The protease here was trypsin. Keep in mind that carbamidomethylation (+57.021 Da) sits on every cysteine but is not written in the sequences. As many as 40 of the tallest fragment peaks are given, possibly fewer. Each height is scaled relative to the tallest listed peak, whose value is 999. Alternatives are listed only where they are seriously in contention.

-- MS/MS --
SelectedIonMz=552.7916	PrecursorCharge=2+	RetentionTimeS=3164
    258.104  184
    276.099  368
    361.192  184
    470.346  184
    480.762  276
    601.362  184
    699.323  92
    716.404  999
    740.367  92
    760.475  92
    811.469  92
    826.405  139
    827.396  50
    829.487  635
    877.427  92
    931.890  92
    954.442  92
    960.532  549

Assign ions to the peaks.
mz,ion
716.404,y6
829.487,y7
960.532,y8
276.099,b3
480.762,y8(2+)
470.346,y4
601.362,y5
811.469,y7-H2O
827.396,b8-H2O

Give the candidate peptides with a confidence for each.
GSMIDMPLLK
Confidence: 0.99

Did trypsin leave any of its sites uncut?
The peptide contains none.

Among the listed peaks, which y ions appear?
y4, y5, y6, y7 and y8.

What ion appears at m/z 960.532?
Assignment for m/z 960.532: y8, i.e. the last 8 residues (MIDMPLLK), charge 1+.